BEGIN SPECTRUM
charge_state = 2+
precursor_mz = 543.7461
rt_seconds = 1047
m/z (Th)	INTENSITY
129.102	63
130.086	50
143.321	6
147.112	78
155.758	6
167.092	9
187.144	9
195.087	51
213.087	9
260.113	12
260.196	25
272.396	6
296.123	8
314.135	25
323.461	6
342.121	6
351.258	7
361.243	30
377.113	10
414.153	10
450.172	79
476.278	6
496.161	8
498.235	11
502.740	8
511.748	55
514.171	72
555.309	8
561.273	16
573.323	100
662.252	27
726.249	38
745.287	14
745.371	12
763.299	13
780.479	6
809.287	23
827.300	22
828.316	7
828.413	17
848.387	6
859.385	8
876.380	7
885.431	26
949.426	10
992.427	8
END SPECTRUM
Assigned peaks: 147.112: y1; 260.196: y2; 361.243: y3; 573.323: y5; 745.371: y7; 949.426: y9; 195.087: b2; 342.121: b3; 514.171: b5; 726.249: b7; 827.300: b8; 414.153: b8²⁺; 129.102: y1-H2O; 130.086: y1-NH3; 555.309: y5-H2O; 828.413: y8-CH4SO; 885.431: y9-CH4SO; 450.172: b5-CH4SO; 496.161: b5-H2O; 662.252: b7-CH4SO; 763.299: b8-CH4SO; 809.287: b8-H2O; 876.380: b9-CH4SO; 167.092: a2; 511.748: precursor-CH4SO²⁺; 213.087: internal DP; 296.123: internal PDT-H2O; 314.135: internal PDT; 377.113: internal GM(+15.99)GD
Putative peptide: HGM(+15.99)GDPDTLK
Match confidence: 99%
Molecular formula: C44H71N13O17S
Theoretical neutral mass: 1085.4812 Da
Precursor error: -3.2 ppm
Bonds covered: 7 of 9
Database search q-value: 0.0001
Precursor neutral mass: 1085.478 Da

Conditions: Sampled organism(s): Marchantia polymorpha. Digestion: trypsin. Fragmentation: HCD; instrument: Orbitrap Exploris 480.